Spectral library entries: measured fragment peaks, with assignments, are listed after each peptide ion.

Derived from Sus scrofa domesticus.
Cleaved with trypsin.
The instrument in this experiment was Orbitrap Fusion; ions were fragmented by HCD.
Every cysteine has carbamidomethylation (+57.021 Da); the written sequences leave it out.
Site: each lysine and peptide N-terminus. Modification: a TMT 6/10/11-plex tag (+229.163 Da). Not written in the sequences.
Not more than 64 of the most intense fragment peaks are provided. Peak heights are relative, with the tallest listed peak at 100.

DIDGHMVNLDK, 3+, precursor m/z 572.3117
102.0548(5)  104.0527(8)(imm. M)  110.0672(6)  110.0710(100)(imm. H)  120.0806(13)  136.0753(12)  158.0922(8)  167.0920(4)(internal GH-CO)
173.4937(66)  175.1185(21)  183.1484(5)  195.0874(5)(internal GH)  199.0706(4)  203.1210(8)  230.1697(83)(tag ion)  248.1803(46)
273.2125(6)  284.1756(4)  285.6945(5)  301.2068(11)  345.1956(8)(b1)  361.1951(6)  365.2378(7)  370.2004(78)
376.2754(73)(y1)  384.1976(69)(b5(2+))  387.5685(5)  402.2360(5)  412.2286(6)  430.1913(5)  445.5843(7)  447.3135(12)
448.7374(6)  449.7182(6)(b6(2+))  450.2214(6)(b6(2+) 13C)  458.2799(7)(b2)  464.2313(5)  473.3279(7)  491.3023(23)(y2)  494.2754(5)
498.3396(12)  499.2471(5)(b7(2+))  515.3383(5)  532.2863(13)  561.3544(9)  563.2928(5)  565.2305(17)  570.3784(8)
595.3393(6)  604.3859(14)(y3)  627.3151(6)  630.3288(94)(b4)  701.4000(11)(y4-NH3)  718.4285(25)(y4)  739.3928(9)(a5)  748.4006(5)
749.4382(10)  767.3874(22)(b5)  817.4969(11)(y5)  823.4539(8)  948.5387(5)(y6)  986.5092(12)  988.5165(10)  1261.3463(5)
Confidence: 0.99

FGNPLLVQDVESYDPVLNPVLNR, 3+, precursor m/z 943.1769
101.0707(8)(imm. Q)  120.0805(39)(imm. F)  136.0753(27)(imm. Y)  169.1330(25)(internal PV-CO)  173.4910(70)  173.5003(10)  175.1184(21)(y1)  183.1485(10)
187.1068(9)  197.1279(23)(internal PV)  228.1336(13)(internal VQ)  230.1695(64)(tag ion)  233.1275(8)  244.0922(30)(internal QD)  248.1801(17)  309.1833(8)
323.1808(14)  343.1608(26)(internal VQD)  376.2751(60)  379.7231(18)  402.2457(8)(y3)  424.2547(9)(internal PVLN)  436.2659(15)  473.3278(19)
475.3434(17)  505.3178(11)  539.3357(8)  548.3022(91)(b3)  570.3787(8)  598.3663(43)(y5)  613.3134(19)  645.3547(11)(b4)
646.8096(8)  683.3854(12)  692.3881(9)  712.4097(31)(y6)  715.3810(8)  723.4580(9)  725.4017(12)  726.3992(22)
730.4437(18)(a5)  742.9393(10)  758.4386(58)(b5)  790.9222(12)  799.9824(9)  825.4943(20)(y7)  828.4628(11)  843.5289(15)(a6)
854.4561(13)  871.5223(80)(b6)  893.4425(12)  900.4759(9)  970.5906(35)(b7)  991.5795(9)  992.0798(15)  1006.5287(10)
1021.6132(100)(y9)  1054.6075(8)  1107.5791(9)  1136.6367(15)(y10)  1178.6116(12)  1179.6135(13)  1213.6719(13)(b9)  1386.7352(9)(y12)
Confidence: 0.99

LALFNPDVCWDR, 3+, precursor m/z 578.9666
120.0807(100)(imm. F)  136.0756(14)  158.0923(4)(y1-NH3)  159.0914(10)(imm. W)  173.4864(5)  173.4958(25)  175.1187(30)(y1)  183.1489(6)
185.0917(8)(internal PD-CO)  213.0867(21)(internal PD)  230.1699(59)(tag ion)  233.1649(4)  248.1805(9)  260.1060(4)(internal VC)  267.0972(7)  290.1457(5)(y2)
293.0765(9)  312.1548(4)(internal PDV)  315.2589(12)(a1)  319.1219(6)(internal CW-CO)  343.2540(35)(b1)  347.1167(4)(internal CW)  365.2379(7)  376.2754(38)
386.2962(9)(a2)  414.2911(74)(b2)  420.2727(11)  447.3128(7)  459.1985(5)(y3-NH3)  463.3073(9)  472.2975(4)  473.3281(5)
476.2253(9)(y3)  476.8148(10)  489.3598(10)  490.3215(4)  499.3805(14)(a3)  505.3177(4)  524.8404(4)  525.3414(36)
527.3751(86)(b3)  561.3586(4)  564.3538(9)  576.3552(4)  598.8752(5)  636.2549(21)(y4)  644.3441(8)  646.4474(8)(a4)
674.4420(23)(b4)  675.4016(12)  677.4384(5)  735.3227(35)(y5)  743.4651(4)  745.4265(6)  746.4286(8)  762.4703(5)
788.4860(15)(b5)  832.4252(6)  850.3498(18)(y6)  860.4184(21)  944.5388(4)  947.4011(18)(y7)  979.4914(6)  1007.4861(12)
Confidence: 0.99